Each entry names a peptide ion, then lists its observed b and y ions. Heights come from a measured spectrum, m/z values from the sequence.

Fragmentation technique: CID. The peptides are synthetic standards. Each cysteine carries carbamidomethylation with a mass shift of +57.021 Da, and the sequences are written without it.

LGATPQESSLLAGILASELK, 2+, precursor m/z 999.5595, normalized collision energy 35
343.198 : 2 = b4; 389.239 : 1 = y3; 440.250 : 1 = b5; 476.271 : 8 = y4; 547.309 : 9 = y5
564.355 : 1 = y11^2; 568.309 : 2 = b6; 651.387 : 1 = y13^2; 660.393 : 20 = y6; 697.352 : 3 = b7
773.477 : 6 = y7; 779.938 : 1 = y15^2; 784.384 : 2 = b8; 828.464 : 100 = y16^2; 830.498 : 40 = y8
871.416 : 2 = b9; 878.988 : 21 = y17^2; 901.535 : 39 = y9; 914.507 : 1 = y18^2; 943.017 : 1 = y19^2
984.500 : 3 = b10; 1014.619 : 24 = y10; 1097.584 : 8 = b11; 1127.703 : 11 = y11; 1168.621 : 8 = b12
1214.735 : 14 = y12; 1225.642 : 3 = b13; 1301.767 : 23 = y13; 1338.726 : 6 = b14; 1430.810 : 13 = y14
1451.810 : 3 = b15; 1522.848 : 3 = b16; 1558.869 : 2 = y15; 1609.880 : 1 = b17; 1655.921 : 27 = y16
1738.922 : 1 = b18; 1756.969 : 1 = y17; 1828.006 : 1 = y18; 1852.006 : 1 = b19; 1885.028 : 1 = y19

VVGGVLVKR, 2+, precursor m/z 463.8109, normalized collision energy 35
175.119 : 5 = y1; 199.144 : 15 = b2; 256.166 : 2 = b3; 258.187 : 1 = y4^2; 303.214 : 5 = y2
307.721 : 1 = y5^2; 313.187 : 8 = b4; 336.232 : 3 = y6^2; 364.742 : 85 = y7^2; 402.282 : 10 = y3
412.255 : 6 = b5; 414.277 : 42 = y8^2; 515.366 : 25 = y4; 525.340 : 4 = b6; 614.435 : 5 = y5
624.408 : 3 = b7; 671.456 : 6 = y6; 728.478 : 100 = y7; 752.503 : 1 = b8; 827.546 : 3 = y8

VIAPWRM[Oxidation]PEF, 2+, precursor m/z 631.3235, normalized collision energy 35
213.160 : 8 = b2; 284.197 : 10 = b3; 295.129 : 1 = y2; 348.163 : 1 = y5^2; 362.219 : 1 = b6^2
381.250 : 1 = b4; 392.182 : 11 = y3; 435.736 : 1 = b7^2; 441.202 : 1 = y6^2; 484.263 : 3 = b8^2
489.729 : 100 = y7^2; 525.247 : 78 = y8^2; 539.217 : 6 = y4; 548.784 : 18 = b9^2; 567.329 : 3 = b5
581.789 : 2 = y9^2; 695.318 : 5 = y5; 723.430 : 3 = b6; 870.465 : 16 = b7; 881.397 : 2 = y6
967.518 : 2 = b8; 978.450 : 30 = y7; 1049.487 : 14 = y8; 1096.561 : 1 = b9; 1162.571 : 1 = y9

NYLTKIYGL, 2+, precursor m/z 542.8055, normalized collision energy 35
189.123 : 6 = y2; 278.114 : 38 = b2; 297.186 : 1 = y5^2; 352.187 : 13 = y3; 367.216 : 1 = b6^2
391.198 : 41 = b3; 404.252 : 1 = y7^2; 448.747 : 1 = b7^2; 465.271 : 4 = y4; 477.258 : 4 = b8^2
485.784 : 6 = y8^2; 492.245 : 10 = b4; 593.366 : 14 = y5; 620.340 : 3 = b5; 694.413 : 62 = y6
733.424 : 15 = b6; 807.497 : 100 = y7; 896.488 : 16 = b7; 953.509 : 5 = b8; 970.561 : 1 = y8

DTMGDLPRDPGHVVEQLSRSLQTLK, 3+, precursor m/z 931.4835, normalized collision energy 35
260.197 : 1 = y2; 348.122 : 1 = b3; 361.245 : 3 = y3; 405.144 : 1 = b4; 423.264 : 1 = y7^2
489.303 : 2 = y4; 501.221 : 1 = b9^2; 520.171 : 2 = b5; 523.322 : 1 = y9^2; 587.351 : 3 = y10^2
602.387 : 2 = y5; 633.255 : 5 = b6; 646.788 : 12 = b12^2; 651.872 : 1 = y11^2; 689.419 : 3 = y6
696.322 : 10 = b13^2; 701.407 : 4 = y12^2; 745.856 : 5 = b14^2; 750.941 : 3 = y13^2; 810.378 : 10 = b15^2
819.470 : 3 = y14^2; 845.520 : 11 = y7; 847.981 : 2 = y15^2; 874.407 : 11 = b16^2; 886.409 : 12 = b8
896.507 : 100 = y16^2; 932.552 : 1 = y8; 954.021 : 2 = y17^2; 974.465 : 2 = b18^2; 1001.436 : 83 = b9
1032.071 : 1 = y18^2; 1045.636 : 5 = y9; 1052.516 : 13 = b19^2; 1080.598 : 6 = y19^2; 1096.032 : 4 = b20^2
1098.488 : 3 = b10; 1152.574 : 16 = b21^2; 1155.510 : 7 = b11; 1173.695 : 5 = y10; 1194.653 : 1 = y21^2
1216.603 : 20 = b22^2; 1267.127 : 7 = b23^2; 1288.684 : 1 = y23^2; 1292.569 : 3 = b12; 1302.738 : 5 = y11
1323.669 : 20 = b24^2; 1391.637 : 1 = b13; 1401.806 : 7 = y12; 1490.706 : 1 = b14; 1500.874 : 1 = y13
1619.748 : 2 = b15; 1637.933 : 1 = y14; 1792.008 : 1 = y16; 1860.891 : 1 = b17; 1947.923 : 1 = b18

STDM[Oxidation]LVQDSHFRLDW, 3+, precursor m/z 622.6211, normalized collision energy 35
189.087 : 3 = b2; 205.097 : 3 = y1; 295.158 : 1 = y4^2; 304.114 : 2 = b3; 320.124 : 2 = y2
433.208 : 2 = y3; 437.222 : 3 = y6^2; 451.149 : 2 = b4; 480.738 : 17 = y7^2; 538.251 : 9 = y8^2
564.233 : 6 = b5; 565.743 : 3 = b10^2; 589.309 : 4 = y4; 602.281 : 20 = y9^2; 639.277 : 1 = b11^2
651.815 : 19 = y10^2; 663.302 : 3 = b6; 708.357 : 16 = y11^2; 717.328 : 2 = b12^2; 736.378 : 5 = y5
781.875 : 26 = y12^2; 791.360 : 1 = b7; 831.383 : 12 = b14^2; 839.388 : 100 = y13^2; 873.437 : 2 = y6
889.912 : 2 = y14^2; 906.387 : 2 = b8; 960.469 : 1 = y7; 993.419 : 1 = b9; 1075.496 : 1 = y8
1130.478 : 1 = b10; 1203.554 : 1 = y9; 1302.623 : 1 = y10; 1415.707 : 1 = y11

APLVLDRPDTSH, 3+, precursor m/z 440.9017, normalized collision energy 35
156.077 : 3 = y1; 169.097 : 10 = b2; 172.582 : 1 = y3^2; 243.109 : 1 = y2; 278.622 : 1 = y5^2
282.181 : 9 = b3; 344.156 : 3 = y3; 356.672 : 6 = y6^2; 381.250 : 11 = b4; 383.235 : 5 = b7^2
414.186 : 13 = y7^2; 431.761 : 1 = b8^2; 459.183 : 1 = y4; 470.728 : 95 = y8^2; 489.274 : 1 = b9^2
494.334 : 4 = b5; 520.262 : 61 = y9^2; 539.798 : 1 = b10^2; 556.236 : 3 = y5; 576.804 : 100 = y10^2
583.314 : 1 = b11^2; 609.361 : 1 = b6; 625.330 : 10 = y11^2; 712.337 : 1 = y6; 765.462 : 1 = b7
827.364 : 1 = y7; 940.448 : 1 = y8; 1039.517 : 1 = y9

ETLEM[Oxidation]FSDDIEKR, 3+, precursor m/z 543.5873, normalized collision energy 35
152.111 : 1 = y2^2; 175.119 : 1 = y1; 231.098 : 1 = b2; 273.174 : 1 = y4^2; 303.214 : 3 = y2
330.687 : 5 = y5^2; 344.182 : 1 = b3; 388.201 : 9 = y6^2; 431.717 : 39 = y7^2; 432.257 : 12 = y3
473.224 : 3 = b4; 505.251 : 69 = y8^2; 545.341 : 1 = y4; 578.769 : 77 = y9^2; 620.260 : 1 = b5
643.290 : 100 = y10^2; 660.367 : 1 = y5; 699.832 : 28 = y11^2; 727.821 : 1 = b12^2; 750.356 : 4 = y12^2
767.328 : 1 = b6; 775.394 : 1 = y6; 854.360 : 1 = b7; 862.427 : 1 = y7; 969.387 : 1 = b8
1009.495 : 1 = y8; 1084.414 : 1 = b9; 1326.541 : 1 = b11

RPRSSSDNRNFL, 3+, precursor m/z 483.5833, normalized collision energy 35
205.635 : 3 = b3^2; 249.151 : 2 = b4^2; 254.161 : 3 = b2; 275.161 : 1 = y4^2; 279.170 : 3 = y2
292.667 : 1 = b5^2; 332.182 : 1 = y5^2; 336.183 : 3 = b6^2; 393.213 : 2 = y3; 393.696 : 100 = b7^2
410.262 : 1 = b3; 450.718 : 3 = b8^2; 497.294 : 1 = b4; 520.244 : 7 = y9^2; 528.768 : 3 = b9^2
549.314 : 3 = y4; 584.326 : 1 = b5; 585.790 : 1 = b10^2; 598.294 : 3 = y10^2; 646.821 : 28 = y11^2
663.357 : 47 = y5; 671.358 : 1 = b6; 778.384 : 2 = y6; 786.385 : 1 = b7; 865.416 : 1 = y7
900.428 : 1 = b8; 952.448 : 1 = y8; 1039.480 : 1 = y9; 1170.572 : 1 = b10

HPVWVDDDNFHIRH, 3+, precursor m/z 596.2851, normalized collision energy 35
213.135 : 2 = y3^2; 235.119 : 25 = b2; 281.664 : 11 = y4^2; 310.171 : 1 = b5^2; 312.178 : 14 = y2
334.187 : 2 = b3; 355.198 : 7 = y5^2; 412.220 : 51 = y6^2; 425.198 : 25 = b7^2; 425.262 : 25 = y3
469.733 : 37 = y7^2; 520.267 : 2 = b4; 527.247 : 54 = y8^2; 562.321 : 22 = y4; 584.760 : 20 = y9^2
613.267 : 2 = b10^2; 619.335 : 2 = b5; 634.294 : 11 = y10^2; 681.797 : 12 = b11^2; 709.389 : 8 = y5
727.334 : 97 = y11^2; 734.362 : 8 = b6; 738.339 : 5 = b12^2; 776.868 : 100 = y12^2; 816.389 : 53 = b13^2
823.432 : 5 = y6; 825.395 : 96 = y13^2; 849.389 : 6 = b7; 938.459 : 3 = y7; 964.416 : 6 = b8
1053.486 : 2 = y8; 1078.459 : 3 = b9; 1168.513 : 2 = y9; 1225.527 : 3 = b10; 1267.581 : 1 = y10
1362.586 : 1 = b11; 1453.661 : 1 = y11; 1475.670 : 1 = b12

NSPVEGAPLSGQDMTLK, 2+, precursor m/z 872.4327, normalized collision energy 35
260.197 : 1 = y2; 299.135 : 1 = b3; 361.245 : 1 = y3; 398.203 : 2 = b4; 440.216 : 1 = y8^2
492.285 : 3 = y4; 527.246 : 4 = b5; 545.284 : 1 = y10^2; 584.267 : 1 = b6; 607.312 : 3 = y5
609.313 : 1 = y12^2; 655.305 : 16 = b7; 673.835 : 1 = y13^2; 723.369 : 1 = y14^2; 735.371 : 2 = y6
752.357 : 1 = b8; 771.895 : 94 = y15^2; 792.392 : 8 = y7; 815.411 : 5 = y16^2; 865.441 : 1 = b9
879.424 : 6 = y8; 952.473 : 3 = b10; 992.508 : 2 = y9; 1009.495 : 1 = b11; 1089.561 : 100 = y10
1137.553 : 1 = b12; 1160.598 : 8 = y11; 1217.620 : 28 = y12; 1252.580 : 2 = b13; 1346.662 : 11 = y13
1383.621 : 2 = b14; 1445.730 : 1 = y14; 1484.669 : 1 = b15; 1542.783 : 2 = y15; 1597.753 : 2 = b16
1629.815 : 1 = y16

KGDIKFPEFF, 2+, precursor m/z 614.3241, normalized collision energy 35
186.124 : 2 = b2; 301.151 : 10 = b3; 313.155 : 19 = y2; 345.203 : 1 = b6^2; 393.729 : 1 = b7^2
414.235 : 12 = b4; 458.250 : 8 = b8^2; 464.252 : 1 = y7^2; 531.785 : 100 = b9^2; 539.250 : 33 = y4
542.330 : 17 = b5; 550.277 : 3 = y9^2; 686.318 : 20 = y5; 689.398 : 27 = b6; 786.451 : 2 = b7
814.413 : 11 = y6; 915.493 : 32 = b8; 927.497 : 20 = y7; 1042.524 : 5 = y8; 1062.562 : 14 = b9
1099.546 : 40 = y9

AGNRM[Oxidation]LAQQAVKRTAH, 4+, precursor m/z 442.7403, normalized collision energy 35
129.066 : 1 = b2; 156.077 : 6 = y1; 200.109 : 2 = b4^2; 227.114 : 1 = y2; 237.814 : 1 = y6^3
243.109 : 2 = b3; 261.493 : 1 = y7^3; 273.626 : 2 = b5^2; 304.179 : 2 = y8^3; 306.682 : 1 = y5^2
328.162 : 3 = y3; 330.168 : 9 = b6^2; 346.865 : 3 = y9^3; 356.217 : 6 = y6^2; 365.687 : 15 = b7^2
370.544 : 7 = y10^3; 391.735 : 10 = y7^2; 399.210 : 4 = b4; 429.716 : 5 = b8^2; 455.764 : 13 = y8^2
457.250 : 2 = y12^3; 480.933 : 1 = b13^3; 484.263 : 3 = y4; 493.745 : 3 = b9^2; 509.284 : 7 = y13^3
519.794 : 100 = y9^2; 529.264 : 2 = b10^2; 538.295 : 11 = b15^3; 546.245 : 6 = b5; 547.298 : 74 = y14^3
555.312 : 63 = y10^2; 566.306 : 90 = y15^3; 578.798 : 1 = b11^2; 611.854 : 9 = y11^2; 612.358 : 9 = y5
642.846 : 1 = b12^2; 659.329 : 4 = b6; 685.372 : 2 = y12^2; 711.426 : 1 = y6; 730.366 : 4 = b7
771.420 : 1 = b14^2; 782.463 : 1 = y7; 858.425 : 1 = b8; 910.522 : 1 = y8